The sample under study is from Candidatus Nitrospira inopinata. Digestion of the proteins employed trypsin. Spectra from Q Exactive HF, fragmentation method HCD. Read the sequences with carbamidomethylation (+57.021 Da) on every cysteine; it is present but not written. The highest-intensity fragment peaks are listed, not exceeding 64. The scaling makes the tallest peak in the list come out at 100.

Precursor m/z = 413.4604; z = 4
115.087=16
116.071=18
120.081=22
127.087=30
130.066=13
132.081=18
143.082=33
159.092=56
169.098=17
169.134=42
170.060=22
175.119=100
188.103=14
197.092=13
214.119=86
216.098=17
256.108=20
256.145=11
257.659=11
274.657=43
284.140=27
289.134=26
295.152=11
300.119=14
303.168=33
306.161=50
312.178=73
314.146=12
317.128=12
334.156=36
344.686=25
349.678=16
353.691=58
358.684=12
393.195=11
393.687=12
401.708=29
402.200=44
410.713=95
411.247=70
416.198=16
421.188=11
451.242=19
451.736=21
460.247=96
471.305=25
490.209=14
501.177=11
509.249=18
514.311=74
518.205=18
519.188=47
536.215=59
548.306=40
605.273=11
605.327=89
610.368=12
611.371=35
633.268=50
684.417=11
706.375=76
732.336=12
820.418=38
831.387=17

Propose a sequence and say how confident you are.
WFSDPVVNTGHVHR, almost certain

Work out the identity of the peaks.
{"120.081": "immonium F", "159.092": "immonium W", "175.119": "y1", "188.103": "internal NT-CO", "214.119": "internal VN", "216.098": "internal NT", "274.657": "y4(2+)", "295.152": "y2-NH3", "300.119": "internal SDP", "303.168": "y5(2+)", "306.161": "a2", "312.178": "y2", "334.156": "b2", "344.686": "y6-H2O(2+)", "353.691": "y6(2+)", "393.195": "a3", "401.708": "y7-H2O(2+)", "402.200": "y7-NH3(2+)", "410.713": "y7(2+)", "411.247": "y3", "421.188": "b3", "451.242": "y8-H2O(2+)", "451.736": "y8-NH3(2+)", "460.247": "y8(2+)", "518.205": "b4-H2O", "536.215": "b4", "548.306": "y4", "605.273": "a5", "605.327": "y5", "633.268": "b5", "706.375": "y6", "732.336": "b6", "820.418": "y7"}

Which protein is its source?
Multicopper oxidase (NITINOP_1014, A0A0S4KPR2), residues 1098 to 1111.

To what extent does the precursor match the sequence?
The error is +3.8 ppm relative to the theoretical m/z of 413.4588.

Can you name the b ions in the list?
b2, b3, b4, b5 and b6.